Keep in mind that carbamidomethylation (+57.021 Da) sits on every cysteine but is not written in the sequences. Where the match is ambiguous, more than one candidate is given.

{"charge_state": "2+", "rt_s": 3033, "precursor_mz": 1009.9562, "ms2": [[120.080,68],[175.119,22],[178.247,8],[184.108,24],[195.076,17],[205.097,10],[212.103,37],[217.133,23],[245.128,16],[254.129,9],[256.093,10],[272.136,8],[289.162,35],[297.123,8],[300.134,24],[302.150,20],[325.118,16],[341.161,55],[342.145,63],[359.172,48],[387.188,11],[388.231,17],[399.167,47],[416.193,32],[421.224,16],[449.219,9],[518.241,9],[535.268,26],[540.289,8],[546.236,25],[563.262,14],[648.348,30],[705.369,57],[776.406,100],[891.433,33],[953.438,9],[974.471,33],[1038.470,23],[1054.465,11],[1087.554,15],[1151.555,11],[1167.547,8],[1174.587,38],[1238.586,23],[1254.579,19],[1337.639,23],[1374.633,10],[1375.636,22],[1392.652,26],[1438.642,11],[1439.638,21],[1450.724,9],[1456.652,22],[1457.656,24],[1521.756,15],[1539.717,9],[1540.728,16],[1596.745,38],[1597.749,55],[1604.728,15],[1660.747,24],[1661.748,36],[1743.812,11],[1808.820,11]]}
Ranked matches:
1) NPFGFW[Dioxidation]SIM[Oxidation]DAGPYVNR (90%)
Elemental formula: C92H127N23O27S; Calculated monoisotopic mass: 2017.8992 Da; Explained intensity: 82%; Cleavages seen: 14 of 16; Precursor neutral mass: 2017.898 Da
Peak labels:
mz,ion
120.080,imm F
175.119,y1
184.108,a2
195.076,b2-17
205.097,internal FG
212.103,b2
217.133,internal PF-28
245.128,internal PF
272.136,y2-17
289.162,y2
302.150,internal PFG
341.161,b3-18
342.145,b3-17
359.172,b3
388.231,y3
399.167,b4-17
416.193,b4
449.219,internal PFGF
535.268,a5
546.236,b5-17
563.262,b5
648.348,y5
705.369,y6
776.406,y7
891.433,y8
974.471,y9-64
1038.470,y9
1087.554,y10-64
1151.555,y10
1174.587,y11-64
1238.586,y11
1392.652,y12-64
1438.642,y12-18
1439.638,y12-17
1456.652,y12
1457.656,y12+i
1539.717,y13-64
1540.728,y13-64+i
1596.745,y14-64
1597.749,y14-64+i
1660.747,y14
1661.748,y14+i
1743.812,y15-64

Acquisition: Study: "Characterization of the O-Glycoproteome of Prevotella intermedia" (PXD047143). The sample under study is from Prevotella intermedia ATCC 25611 = DSM 20706. The sample: strain: ATCC 25611. Digestion was done with trypsin. Measured on Orbitrap Fusion Lumos.